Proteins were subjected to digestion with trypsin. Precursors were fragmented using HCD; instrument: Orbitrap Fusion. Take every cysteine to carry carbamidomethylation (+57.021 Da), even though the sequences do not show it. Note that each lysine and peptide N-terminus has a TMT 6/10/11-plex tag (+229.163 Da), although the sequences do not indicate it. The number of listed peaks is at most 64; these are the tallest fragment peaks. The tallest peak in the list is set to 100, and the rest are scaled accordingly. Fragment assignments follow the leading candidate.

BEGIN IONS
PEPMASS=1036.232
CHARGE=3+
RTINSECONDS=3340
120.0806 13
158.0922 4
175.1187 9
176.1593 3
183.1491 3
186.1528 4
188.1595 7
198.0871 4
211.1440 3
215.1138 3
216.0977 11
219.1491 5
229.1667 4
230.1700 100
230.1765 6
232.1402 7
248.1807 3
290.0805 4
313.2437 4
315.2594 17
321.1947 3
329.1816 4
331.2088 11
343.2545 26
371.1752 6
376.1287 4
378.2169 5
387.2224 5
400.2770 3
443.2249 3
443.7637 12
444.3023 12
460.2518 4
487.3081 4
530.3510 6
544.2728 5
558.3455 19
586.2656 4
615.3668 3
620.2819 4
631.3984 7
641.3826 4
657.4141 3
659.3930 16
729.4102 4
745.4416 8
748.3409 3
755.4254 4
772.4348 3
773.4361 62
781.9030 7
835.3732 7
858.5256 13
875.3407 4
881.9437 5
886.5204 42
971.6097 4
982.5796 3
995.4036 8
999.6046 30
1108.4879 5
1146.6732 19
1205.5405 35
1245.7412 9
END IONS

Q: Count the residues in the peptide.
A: Its length is 23 residues.

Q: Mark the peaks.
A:
- y1, 175.12
- y2, 232.14
- y3, 331.21
- y4, 460.25
- y5, 620.28
- y6, 748.34
- y7, 835.37
- y8, 995.40
- y9, 1108.49
- y10, 1205.54
- y11(2+), 781.90
- y13(2+), 881.94
- b1, 343.25
- b2, 444.30
- b3, 558.35
- b4, 659.39
- b5, 773.44
- b6, 886.52
- b7, 999.60
- b8, 1146.67
- b9, 1245.74
- y1-NH3, 158.09
- y2-NH3, 215.11
- y4-NH3, 443.22
- b4-H2O, 641.38
- b5-H2O, 755.43
- b7-NH3, 982.58
- a1, 315.26
- a3, 530.35
- a4, 631.40
- a5, 745.44
- a6, 858.53
- a7, 971.61
- int PL-CO, 183.15
- int TN-H2O, 198.09
- int PL, 211.14
- int TN, 216.10
- int CE, 290.08
- int TNL, 329.18
- int PLC, 371.18
- int CSQ, 376.13
- int EK, 487.31
- int PLCSQ, 586.27
- int VAEK, 657.41
- imm. F, 120.08
- tag ion, 230.17

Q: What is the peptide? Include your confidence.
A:
#1 LTNTNLLFVVAEKPLCSQCEVGR (prob. 0.99)

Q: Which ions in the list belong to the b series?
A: b1, b2, b3, b4, b5, b6, b7, b8 and b9.

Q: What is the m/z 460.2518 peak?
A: The peak at m/z 460.2518 comes from y4, that is, the last 4 residues (EVGR), charge 1+.

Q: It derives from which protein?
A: Voltage-dependent calcium channel subunit alpha-2/delta-2 (Cacna2d2, Q8CFG6), residues 1051 to 1073.